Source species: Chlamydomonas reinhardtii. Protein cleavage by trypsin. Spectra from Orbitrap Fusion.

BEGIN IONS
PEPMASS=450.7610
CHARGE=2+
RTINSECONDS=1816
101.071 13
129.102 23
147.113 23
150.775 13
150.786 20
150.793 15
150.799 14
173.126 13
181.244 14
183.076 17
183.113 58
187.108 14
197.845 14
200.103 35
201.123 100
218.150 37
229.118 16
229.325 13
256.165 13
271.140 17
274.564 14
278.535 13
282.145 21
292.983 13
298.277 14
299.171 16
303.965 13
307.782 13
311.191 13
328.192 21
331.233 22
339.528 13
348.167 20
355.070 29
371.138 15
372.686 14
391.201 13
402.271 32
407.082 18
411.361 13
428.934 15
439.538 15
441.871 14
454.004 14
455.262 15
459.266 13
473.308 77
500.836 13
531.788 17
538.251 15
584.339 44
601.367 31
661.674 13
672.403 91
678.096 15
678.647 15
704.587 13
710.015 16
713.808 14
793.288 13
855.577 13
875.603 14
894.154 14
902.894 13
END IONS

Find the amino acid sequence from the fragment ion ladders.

The precursor is at m/z 450.7610, its charge is 2+, and its neutral mass is 899.507 Da.

For the y series, read from the C-terminus and start from water plus a proton (19.018):
y1 147.113: +128.095 = K
y2 218.150: +71.037 = A
y3 331.233: +113.083 = L/I
y4 402.271: +71.038 = A
y5 473.308: +71.037 = A
y6 601.367: +128.059 = Q
y7 672.403: +71.036 = A
Intact peptide (MH+) less the final y ion: 228.11 = a gap (could be D + L/I, or E + V, or M + P, in either order)

These steps get as far as [228.11]AQAALAK, leaving the gaps open. Leu and Ile weigh the same, so both are written L.

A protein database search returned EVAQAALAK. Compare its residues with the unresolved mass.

228.11: EV, 228.111 by calculation
Whole peptide: calculated 899.508 Da, measured 899.507.

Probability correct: 99%
Fragment annotation: 201.123 a2; 672.403 y7; 473.308 y5; 584.339 y6-NH3; 218.150 y2; 402.271 y4; 601.367 y6; 147.113 y1; 129.102 y1-H2O; 331.233 y3; 328.192 y7-NH3²⁺; 282.145 b3-H2O; 271.140 int(AQA); 299.171 int(VAQ); 229.118 b2; 256.165 int(AAL); 101.071 imm Q